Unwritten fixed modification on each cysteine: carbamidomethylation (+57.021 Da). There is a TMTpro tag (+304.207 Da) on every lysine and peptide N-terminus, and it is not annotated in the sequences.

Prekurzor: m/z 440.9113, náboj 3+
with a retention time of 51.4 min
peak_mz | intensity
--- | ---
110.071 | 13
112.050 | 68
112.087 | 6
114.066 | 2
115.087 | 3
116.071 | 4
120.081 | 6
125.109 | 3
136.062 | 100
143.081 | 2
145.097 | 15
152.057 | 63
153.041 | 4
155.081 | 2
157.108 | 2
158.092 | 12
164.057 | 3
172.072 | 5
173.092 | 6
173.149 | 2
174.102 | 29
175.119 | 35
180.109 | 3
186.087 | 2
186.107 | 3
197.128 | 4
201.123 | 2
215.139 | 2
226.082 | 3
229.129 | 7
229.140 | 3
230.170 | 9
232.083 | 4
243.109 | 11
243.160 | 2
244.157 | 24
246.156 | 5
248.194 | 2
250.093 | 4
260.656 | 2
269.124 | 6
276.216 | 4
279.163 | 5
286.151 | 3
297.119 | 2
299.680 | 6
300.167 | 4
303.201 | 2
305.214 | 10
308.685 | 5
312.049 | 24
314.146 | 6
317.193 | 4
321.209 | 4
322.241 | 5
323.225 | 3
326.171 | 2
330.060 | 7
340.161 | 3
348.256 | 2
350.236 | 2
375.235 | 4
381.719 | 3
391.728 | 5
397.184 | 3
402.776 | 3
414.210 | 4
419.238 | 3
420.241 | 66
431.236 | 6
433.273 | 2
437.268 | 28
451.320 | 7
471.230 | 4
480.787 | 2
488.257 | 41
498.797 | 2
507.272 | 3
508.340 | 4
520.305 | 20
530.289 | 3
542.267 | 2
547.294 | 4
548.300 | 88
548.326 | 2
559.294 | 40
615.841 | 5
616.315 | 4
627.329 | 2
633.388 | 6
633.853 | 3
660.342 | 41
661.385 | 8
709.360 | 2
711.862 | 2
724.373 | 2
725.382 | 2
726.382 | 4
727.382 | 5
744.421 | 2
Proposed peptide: DQITAGNAAR
Estimated confidence: confident, 99%
Elemental formula: C48[13C]7H94N16[15N]2O19
Theoretical neutral mass: 1319.7118 Da
Mass error: +0.2 ppm
Bonds covered: 9 of 9
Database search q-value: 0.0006
From protein: Bifunctional phosphoribosylaminoimidazole carboxylase/phosphoribosylaminoimidazole succinocarboxamide synthetase (PAICS, P22234)
Location: 37-46
Species: Homo sapiens
Precursor neutral mass: 1319.712 Da
Labelled peaks: 112.09 imm. R-NH3, 157.11 y1-H2O, 158.09 y1-NH3, 175.12 y1, 229.13 y2-NH3, 243.11 internal-AGN, 246.16 y2, 300.17 y3-NH3, 305.21 whole tag, 314.15 internal-AGNA, 317.19 y3, 414.21 y4-NH3, 420.24 b1, 431.24 y4, 471.23 y5-NH3, 488.26 y5, 520.31 a2, 530.29 b2-H2O, 542.27 y6-NH3, 548.30 b2, 559.29 y6, 633.39 a3, 660.34 y7, 661.39 b3, 744.42 b4-H2O

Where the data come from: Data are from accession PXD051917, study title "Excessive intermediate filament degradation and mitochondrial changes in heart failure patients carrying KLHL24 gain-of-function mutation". Sample from Homo sapiens. Digestion protease: trypsin. Data were collected with HCD fragmentation on Orbitrap Exploris 480.